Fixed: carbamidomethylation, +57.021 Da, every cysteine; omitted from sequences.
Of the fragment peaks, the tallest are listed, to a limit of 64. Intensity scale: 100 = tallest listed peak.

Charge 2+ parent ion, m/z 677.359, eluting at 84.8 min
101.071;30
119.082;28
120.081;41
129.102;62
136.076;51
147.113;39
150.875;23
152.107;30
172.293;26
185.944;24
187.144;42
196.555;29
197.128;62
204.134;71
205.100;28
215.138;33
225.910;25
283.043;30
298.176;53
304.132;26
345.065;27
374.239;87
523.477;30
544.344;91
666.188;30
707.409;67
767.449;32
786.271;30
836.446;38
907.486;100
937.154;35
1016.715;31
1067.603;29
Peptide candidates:
* ITTMAEYGIGIGK (99%)
Modifications: none
Chemical formula: C60H100N14O19S
Calculated monoisotopic mass: 1352.7010 Da
Bonds covered: 8 of 12
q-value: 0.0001
Protein: Soluble scavenger receptor cysteine-rich domain-containing protein SSC5D (LOC115573554, A0A671VY82)
Location: 687-699
Protein's organism: Sparus aurata
Precursor neutral mass: 1352.703 Da
Order taken from the database: I1-T2, T3-M4, G8-I9, G10-I11
Assigned peaks:
101.071;30 "n/a"
119.082;28 "n/a"
120.081;41 "n/a"
129.102;62 "y(1)-H2O"
136.076;51 "imm Y"
147.113;39 "y(1)"
150.875;23 "n/a"
152.107;30 "n/a"
172.293;26 "n/a"
185.944;24 "n/a"
187.144;42 "a(2)"
196.555;29 "n/a"
197.128;62 "b(2)-H2O"
204.134;71 "y(2)"
205.100;28 "n/a"
215.138;33 "b(2)"
225.910;25 "n/a"
283.043;30 "n/a"
298.176;53 "b(3)-H2O"
304.132;26 "TMA internal"
345.065;27 "n/a"
374.239;87 "y(4)"
523.477;30 "n/a"
544.344;91 "y(6)"
666.188;30 "n/a"
707.409;67 "y(7)"
767.449;32 "n/a"
786.271;30 "n/a"
836.446;38 "y(8)"
907.486;100 "y(9)"
937.154;35 "n/a"
1016.715;31 "n/a"
1067.603;29 "n/a"

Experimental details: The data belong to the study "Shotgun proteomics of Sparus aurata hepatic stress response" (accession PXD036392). This sample is of Sparus aurata origin. Sample conditions: material: liver; trial: overcrowding; time: 54 days. The protein sample was treated with trypsin for digestion. Mass spectrometer: Q Exactive.